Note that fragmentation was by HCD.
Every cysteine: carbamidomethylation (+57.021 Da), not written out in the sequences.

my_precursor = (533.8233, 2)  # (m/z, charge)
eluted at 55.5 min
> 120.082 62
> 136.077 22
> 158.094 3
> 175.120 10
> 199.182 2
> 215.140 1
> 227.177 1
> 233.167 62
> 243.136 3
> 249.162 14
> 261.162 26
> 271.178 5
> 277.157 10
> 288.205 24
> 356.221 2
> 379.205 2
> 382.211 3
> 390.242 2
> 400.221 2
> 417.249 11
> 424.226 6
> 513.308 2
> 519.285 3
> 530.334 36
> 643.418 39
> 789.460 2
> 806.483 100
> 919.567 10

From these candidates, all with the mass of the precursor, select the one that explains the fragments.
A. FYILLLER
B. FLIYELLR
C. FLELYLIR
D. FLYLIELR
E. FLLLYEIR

Option D.

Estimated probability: 99%
Annotated peaks: 175.120 y1, 288.205 y2, 417.249 y3, 530.334 y4, 643.418 y5, 806.483 y6, 919.567 y7, 261.162 b2, 424.226 b3, 158.094 y1-NH3, 271.178 y2-NH3, 400.221 y3-NH3, 513.308 y4-NH3, 789.460 y6-NH3, 233.167 a2, 199.182 internal LI-CO, 215.140 internal IE-CO, 227.177 internal LI, 243.136 internal IE, 249.162 internal LY-CO, 277.157 internal LY, 356.221 internal LIE, 390.242 internal LYL, 519.285 internal YLIE, 120.082 F immonium, 136.077 Y immonium